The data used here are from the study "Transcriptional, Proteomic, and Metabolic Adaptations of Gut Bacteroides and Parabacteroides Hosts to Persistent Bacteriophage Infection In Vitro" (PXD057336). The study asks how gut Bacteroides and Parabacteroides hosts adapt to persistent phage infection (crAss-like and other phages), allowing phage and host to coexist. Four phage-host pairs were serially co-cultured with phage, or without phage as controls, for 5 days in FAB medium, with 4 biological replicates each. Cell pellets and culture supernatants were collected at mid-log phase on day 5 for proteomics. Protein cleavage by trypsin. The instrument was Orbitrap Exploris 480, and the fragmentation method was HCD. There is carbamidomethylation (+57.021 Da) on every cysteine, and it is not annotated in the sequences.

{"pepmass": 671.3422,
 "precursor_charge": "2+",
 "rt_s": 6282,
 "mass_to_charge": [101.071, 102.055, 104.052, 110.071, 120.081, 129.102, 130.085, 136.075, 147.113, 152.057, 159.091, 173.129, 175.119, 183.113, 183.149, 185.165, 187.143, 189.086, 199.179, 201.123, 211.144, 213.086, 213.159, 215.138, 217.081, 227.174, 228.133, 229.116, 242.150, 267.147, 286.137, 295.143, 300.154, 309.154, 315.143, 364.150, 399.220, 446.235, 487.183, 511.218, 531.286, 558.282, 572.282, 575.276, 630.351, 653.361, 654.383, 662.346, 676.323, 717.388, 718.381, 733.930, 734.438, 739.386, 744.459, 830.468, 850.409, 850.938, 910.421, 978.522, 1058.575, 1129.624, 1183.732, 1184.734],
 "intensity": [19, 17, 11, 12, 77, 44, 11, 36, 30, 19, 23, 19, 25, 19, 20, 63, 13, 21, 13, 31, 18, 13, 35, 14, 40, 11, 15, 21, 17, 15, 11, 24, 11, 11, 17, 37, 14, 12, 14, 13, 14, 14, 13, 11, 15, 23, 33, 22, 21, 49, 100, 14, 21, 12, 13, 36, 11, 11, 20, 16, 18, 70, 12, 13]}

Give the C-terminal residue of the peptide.
Lysine, i.e. K.

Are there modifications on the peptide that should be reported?
Yes. To report: oxidation on M8.

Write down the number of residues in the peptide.
11 residues.

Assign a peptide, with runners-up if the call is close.
SEFFIPLM[+15.9949]VDK (prob. 99%)

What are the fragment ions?
y1 147.113, y6 718.381, y8 978.522, b2 217.081, b3 364.150, b4 511.218, y1-H2O 129.102, y1-NH3 130.085, y6-CH4SO 654.383, a2 189.086, E immonium 102.055, M immonium 104.052, F immonium 120.081
Another precursor seems to contribute: VTEPYLVDALSFTEAEAR (3+, m/z 671.01): y1 175.119, b2 201.123, y4 446.235, y5 575.276, y6 676.323, y8 910.421